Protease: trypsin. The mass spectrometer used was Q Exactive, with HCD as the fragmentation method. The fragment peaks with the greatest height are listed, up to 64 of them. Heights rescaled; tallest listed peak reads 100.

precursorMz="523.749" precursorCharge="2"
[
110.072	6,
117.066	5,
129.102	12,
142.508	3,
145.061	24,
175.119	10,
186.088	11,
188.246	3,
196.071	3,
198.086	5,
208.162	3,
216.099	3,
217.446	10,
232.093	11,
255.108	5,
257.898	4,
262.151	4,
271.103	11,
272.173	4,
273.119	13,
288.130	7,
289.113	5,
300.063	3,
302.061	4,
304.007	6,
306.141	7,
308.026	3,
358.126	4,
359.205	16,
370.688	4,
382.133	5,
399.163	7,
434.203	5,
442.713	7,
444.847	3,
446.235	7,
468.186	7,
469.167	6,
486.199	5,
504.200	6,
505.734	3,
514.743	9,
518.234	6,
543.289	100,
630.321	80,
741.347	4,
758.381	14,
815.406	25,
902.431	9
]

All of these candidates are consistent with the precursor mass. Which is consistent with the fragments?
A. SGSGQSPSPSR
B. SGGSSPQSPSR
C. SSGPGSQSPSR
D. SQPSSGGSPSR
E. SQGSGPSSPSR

Answer: A, SGSGQSPSPSR.

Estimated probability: 0.99
Ion assignments:
- y1, 175.12
- y2, 262.15
- y3, 359.21
- y4, 446.24
- y5, 543.29
- y6, 630.32
- y7, 758.38
- y8, 815.41
- y9, 902.43
- b2, 145.06
- b3, 232.09
- b4, 289.11
- b6, 504.20
- y7-NH3, 741.35
- y7-H2O++, 370.69
- y9-H2O++, 442.71
- b4-H2O, 271.10
- b5-H2O, 399.16
- b6-H2O, 486.20
- a2, 117.07
- precursor-H2O++, 514.74
- int. GQ, 186.09
- int. QS-H2O, 198.09
- int. QS, 216.10
- int. SGQ-H2O, 255.11
- int. SGQ, 273.12